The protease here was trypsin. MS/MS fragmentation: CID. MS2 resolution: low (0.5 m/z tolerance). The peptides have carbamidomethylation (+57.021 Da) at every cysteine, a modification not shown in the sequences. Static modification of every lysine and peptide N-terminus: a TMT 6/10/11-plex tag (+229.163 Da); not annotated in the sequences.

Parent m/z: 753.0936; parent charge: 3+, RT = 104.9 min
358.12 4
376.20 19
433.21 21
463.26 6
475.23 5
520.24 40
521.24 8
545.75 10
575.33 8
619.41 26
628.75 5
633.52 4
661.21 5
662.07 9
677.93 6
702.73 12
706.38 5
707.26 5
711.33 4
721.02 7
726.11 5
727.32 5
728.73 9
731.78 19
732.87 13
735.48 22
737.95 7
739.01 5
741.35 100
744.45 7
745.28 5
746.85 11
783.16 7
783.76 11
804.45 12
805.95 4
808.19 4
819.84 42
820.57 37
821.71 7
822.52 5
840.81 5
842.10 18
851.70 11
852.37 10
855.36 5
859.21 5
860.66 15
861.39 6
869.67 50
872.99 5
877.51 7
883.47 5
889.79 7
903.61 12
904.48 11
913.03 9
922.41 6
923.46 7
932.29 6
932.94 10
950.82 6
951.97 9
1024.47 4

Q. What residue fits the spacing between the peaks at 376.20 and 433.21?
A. Delta = 57.01; match: glycine (G) (residue mass 57.02).

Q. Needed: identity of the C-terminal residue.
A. Lysine, i.e. K.

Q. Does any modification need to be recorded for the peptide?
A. Yes, the peptide has oxidation on M10.

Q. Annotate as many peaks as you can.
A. 376.20 [y1], 433.21 [y2], 520.24 [y3], 521.24 [y3 13C], 545.75 [b9-H2O++], 575.33 [y9++], 619.41 [y4], 819.84 [b14++], 860.66 [b15-H2O++], 869.67 [b15++], 903.61 [y7], 913.03 [b16++], 922.41 [b7]

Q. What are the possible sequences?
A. QPEIGPASVM[Oxidation]VGNLVSGK, probability 0.99